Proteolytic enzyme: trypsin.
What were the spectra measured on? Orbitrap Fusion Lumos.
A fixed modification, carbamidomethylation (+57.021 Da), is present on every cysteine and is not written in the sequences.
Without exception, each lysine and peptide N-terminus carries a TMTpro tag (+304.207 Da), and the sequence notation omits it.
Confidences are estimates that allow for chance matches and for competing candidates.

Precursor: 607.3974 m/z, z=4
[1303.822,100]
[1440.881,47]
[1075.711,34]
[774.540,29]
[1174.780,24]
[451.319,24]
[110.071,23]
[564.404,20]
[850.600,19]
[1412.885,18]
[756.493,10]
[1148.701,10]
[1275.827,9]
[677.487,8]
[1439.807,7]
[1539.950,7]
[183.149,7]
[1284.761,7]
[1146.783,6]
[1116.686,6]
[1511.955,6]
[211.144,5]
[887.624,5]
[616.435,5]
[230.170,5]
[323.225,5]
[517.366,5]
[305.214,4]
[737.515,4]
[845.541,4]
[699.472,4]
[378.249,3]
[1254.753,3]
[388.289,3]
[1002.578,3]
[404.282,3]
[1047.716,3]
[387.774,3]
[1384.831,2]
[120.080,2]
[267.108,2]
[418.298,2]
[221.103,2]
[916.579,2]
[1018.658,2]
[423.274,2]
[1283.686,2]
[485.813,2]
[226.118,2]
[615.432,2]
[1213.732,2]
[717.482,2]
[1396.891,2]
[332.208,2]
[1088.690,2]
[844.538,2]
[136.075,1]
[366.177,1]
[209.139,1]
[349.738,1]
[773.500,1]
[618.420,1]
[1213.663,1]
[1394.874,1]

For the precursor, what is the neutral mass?
In daltons, 2425.560, from (m/z − 1.00728) × 4.

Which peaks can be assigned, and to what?
451.319 [y1 +K]; 564.404 [y2 +L]; 677.487 [y3 +L]; 774.540 [y4 +P]; 387.774 [y4 2+]; 887.624 [y5 +L]; 737.515 [b1 +K]; 850.600 [b2 +L]; 1075.711 [b4 +PQ]; 1174.780 [b5 +V]; 1303.822 [b6 +E]; 1440.881 [b7 +H]; 1539.950 [b8 +V]; 1047.716 [a4]; 1146.783 [a5]; 1275.827 [a6]; 1412.885 [a7]; 1511.955 [a8]; 183.149 [int(LP-CO)]; 211.144 [int(LP)]; 226.118 [int(PQ)]; 267.108 [int(EH)]; 366.177 [int(VEH)]; 110.071 [immonium H]; 305.214 [whole tag]

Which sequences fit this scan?
KLPQVEHVLPLLK (confidence 0.99)